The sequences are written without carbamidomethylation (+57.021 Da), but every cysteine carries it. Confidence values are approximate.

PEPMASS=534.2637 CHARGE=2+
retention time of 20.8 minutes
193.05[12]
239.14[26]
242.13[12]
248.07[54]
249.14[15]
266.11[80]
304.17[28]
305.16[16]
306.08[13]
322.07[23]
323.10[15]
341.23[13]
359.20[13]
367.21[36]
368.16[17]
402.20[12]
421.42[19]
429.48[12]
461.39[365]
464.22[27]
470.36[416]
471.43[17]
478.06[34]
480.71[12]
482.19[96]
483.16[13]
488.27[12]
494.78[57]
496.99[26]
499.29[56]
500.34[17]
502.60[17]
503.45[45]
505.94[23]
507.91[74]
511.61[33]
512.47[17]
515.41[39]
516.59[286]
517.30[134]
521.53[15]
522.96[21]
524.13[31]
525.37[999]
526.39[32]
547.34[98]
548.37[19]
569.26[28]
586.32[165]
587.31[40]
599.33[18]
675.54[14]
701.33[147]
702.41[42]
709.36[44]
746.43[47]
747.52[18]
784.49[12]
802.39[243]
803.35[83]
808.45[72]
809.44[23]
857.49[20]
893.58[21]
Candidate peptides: {"GAHTDSPNLR": 0.99}
Formula: C43H70N16O16
Monoisotopic mass: 1066.5156 Da
Mass error: -2.5 ppm
Intensity explained: 64%
Bond coverage: 5 of 9
Source protein: Probable M18 family aminopeptidase 2 (apeB, P9WHT1)
Location: 77-86
Taxon: Mycobacterium tuberculosis
Neutral mass: 1066.513 Da
Cleavage: one end was not made by the enzyme
Order not fixed by the main ion series: G1-A2, P7-R10
Peak labels: b3-H2O 248.07, b3 266.11, b4 367.21, y8-H2O^2 461.39, b5-H2O 464.22, y8^2 470.36, b5 482.19, b5 13C 483.16, y4 499.29, y4 13C 500.34, parent-H2O^2 525.37, y5 586.32, y5 13C 587.31, y6 701.33, y6 13C 702.41, y7 802.39, y7 13C 803.35

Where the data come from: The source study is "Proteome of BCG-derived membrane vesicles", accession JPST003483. Source species: Mycobacterium tuberculosis variant bovis BCG. Conditions of this sample: strain: BCG; material: membrane vesicles; extract: SDS-PAGE in-gel tryptic digest. Digest: trypsin. Tandem mass spectra were obtained on LTQ Orbitrap Velos Pro. Fragments were measured at unit resolution, so match them within 0.5 m/z.